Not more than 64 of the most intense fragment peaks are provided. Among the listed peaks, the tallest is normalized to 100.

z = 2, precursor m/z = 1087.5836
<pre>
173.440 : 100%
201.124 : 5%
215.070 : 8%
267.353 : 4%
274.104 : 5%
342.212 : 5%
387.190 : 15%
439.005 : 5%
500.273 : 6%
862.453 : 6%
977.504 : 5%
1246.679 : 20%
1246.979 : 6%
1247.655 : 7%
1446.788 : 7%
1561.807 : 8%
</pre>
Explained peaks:
ion	m/z
y7	862.453
y8 +D	977.504
y11 +GLV	1246.679
y13 +SL	1446.788
y14 +D	1561.807
b2 +LS	201.124
b4 +AD	387.190
b5 +I	500.273
int(SAD)	274.104
Top hit: LSADILDSLGLVDEKTDTIR, probable, 90%
Modifications: none
Elemental formula: C93H160N24O35
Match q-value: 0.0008
Species: Clostridioides difficile

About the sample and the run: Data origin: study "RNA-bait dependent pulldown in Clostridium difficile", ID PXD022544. Sample source (organism): Clostridioides difficile 630. Sample conditions: strain: 630; material: cell lysate; extract: RNA-bait pull-down eluate (streptavidin beads). Enzyme: trypsin. The fragmentation method was HCD, and the measurements were made on Orbitrap Fusion.